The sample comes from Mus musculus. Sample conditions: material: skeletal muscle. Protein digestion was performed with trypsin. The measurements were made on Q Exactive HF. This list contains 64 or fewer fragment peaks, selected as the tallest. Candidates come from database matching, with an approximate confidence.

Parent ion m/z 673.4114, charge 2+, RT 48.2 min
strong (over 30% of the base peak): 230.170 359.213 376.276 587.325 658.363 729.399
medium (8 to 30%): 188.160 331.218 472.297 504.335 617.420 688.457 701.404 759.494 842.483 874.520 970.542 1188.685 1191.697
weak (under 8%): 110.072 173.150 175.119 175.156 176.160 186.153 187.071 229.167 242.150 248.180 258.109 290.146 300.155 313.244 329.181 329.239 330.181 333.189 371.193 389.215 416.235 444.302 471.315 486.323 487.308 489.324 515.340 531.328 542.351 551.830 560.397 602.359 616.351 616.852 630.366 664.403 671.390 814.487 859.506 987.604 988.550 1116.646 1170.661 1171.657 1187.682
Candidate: [+229.1629]-EIDAALQK[+229.1629]
Match probability: 0.99
Modified residues: a TMT 6/10/11-plex tag on the N-terminus and a TMT 6/10/11-plex tag on K8
Chemical formula: C54[13C]8H106N12[15N]2O18
Calculated monoisotopic mass: 1344.8019 Da
Error: +4.7 ppm
Bond coverage: 7 of 7
From protein: Nexilin (Nexn, Q7TPW1)
Position in protein: 477-484
Protein's organism: Mus musculus
Observed mass: 1344.808 Da
Residues whose order the peaks leave open: none
Matched peaks:
mz,ion
187.071,int. DA
230.170,intact tag
242.150,int. LQ
258.109,int. DAA
300.155,int. IDA
331.218,a(1)
359.213,b(1)
371.193,int. IDAA
376.276,y(1)
444.302,a(2)
472.297,b(2)
486.323,y(2)-18
487.308,y(2)-17
504.335,y(2)
587.325,b(3)
617.420,y(3)
630.366,a(4)
658.363,b(4)
664.403,parent-18(2+)
688.457,y(4)
701.404,a(5)
729.399,b(5)
759.494,y(5)
814.487,a(6)
842.483,b(6)
874.520,y(6)
970.542,b(7)
987.604,y(7)